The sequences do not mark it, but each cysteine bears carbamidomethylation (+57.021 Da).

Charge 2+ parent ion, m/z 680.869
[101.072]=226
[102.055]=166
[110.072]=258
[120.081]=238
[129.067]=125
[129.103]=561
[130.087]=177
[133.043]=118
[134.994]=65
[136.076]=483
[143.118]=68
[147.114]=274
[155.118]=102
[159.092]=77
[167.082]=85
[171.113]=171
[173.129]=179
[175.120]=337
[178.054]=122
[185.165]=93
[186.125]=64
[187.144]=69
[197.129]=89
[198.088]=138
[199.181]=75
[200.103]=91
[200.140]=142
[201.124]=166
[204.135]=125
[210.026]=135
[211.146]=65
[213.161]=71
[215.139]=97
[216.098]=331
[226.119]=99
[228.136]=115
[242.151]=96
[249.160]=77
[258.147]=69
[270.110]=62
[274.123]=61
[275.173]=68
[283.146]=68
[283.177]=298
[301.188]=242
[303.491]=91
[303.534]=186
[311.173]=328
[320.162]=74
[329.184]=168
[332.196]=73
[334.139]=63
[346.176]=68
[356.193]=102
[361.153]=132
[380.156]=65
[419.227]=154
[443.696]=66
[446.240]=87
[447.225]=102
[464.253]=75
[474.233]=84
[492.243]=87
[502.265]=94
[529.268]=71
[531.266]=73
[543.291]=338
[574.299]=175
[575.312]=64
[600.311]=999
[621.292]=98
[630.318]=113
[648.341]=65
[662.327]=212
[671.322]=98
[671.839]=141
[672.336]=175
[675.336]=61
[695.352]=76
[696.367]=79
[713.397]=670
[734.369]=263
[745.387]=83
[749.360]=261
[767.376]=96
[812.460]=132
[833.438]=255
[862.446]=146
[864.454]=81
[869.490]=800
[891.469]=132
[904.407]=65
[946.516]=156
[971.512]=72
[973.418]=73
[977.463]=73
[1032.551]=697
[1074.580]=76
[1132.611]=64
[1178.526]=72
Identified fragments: 600.311 y7, 869.490 y10, 1032.551 y11, 713.397 y8, 129.103 y1-18, 136.076 Imm-Y, 543.291 y6, 216.098 b3, 311.173 b4-18, 147.114 y1, 301.188 a4, 101.072 a2, 173.129 internal SI-28, 130.087 y1-17, 171.113 internal LG, 329.184 b4, 201.124 internal SI, 198.088 b3-18, 812.460 y9, 204.135 y2, 129.067 b2, 630.318 b7-18, 185.165 internal VL-28, 492.243 b5, 446.240 y5, 474.233 b5-18, 696.367 y8-17, 464.253 a5, 320.162 internal YGV, 332.196 y4, 531.266 b6-18, 213.161 internal VL, 258.147 y3-17, 143.118 internal LG-28, 275.173 y3, 648.341 b7, 186.125 y2-18
Suggested sequence: AGSIYGVLGPNGAGK
How sure: 0.99
PTMs: none; Elemental formula: C60H97N17O19; Calculated mass: 1359.7147 Da; Matched intensity: 53%; Order not fixed by the main ion series: A1-G2

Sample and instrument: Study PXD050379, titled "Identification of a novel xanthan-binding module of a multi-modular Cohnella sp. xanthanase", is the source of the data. The material is from Cohnella sp. Experimental condition: strain: 56 VKM B-36720; genome: JAZDQE000000000; material: culture supernatant (secretome); extract: in-gel tryptic digest. Protease used: trypsin. Which instrument and fragmentation? Q Exactive HF and HCD.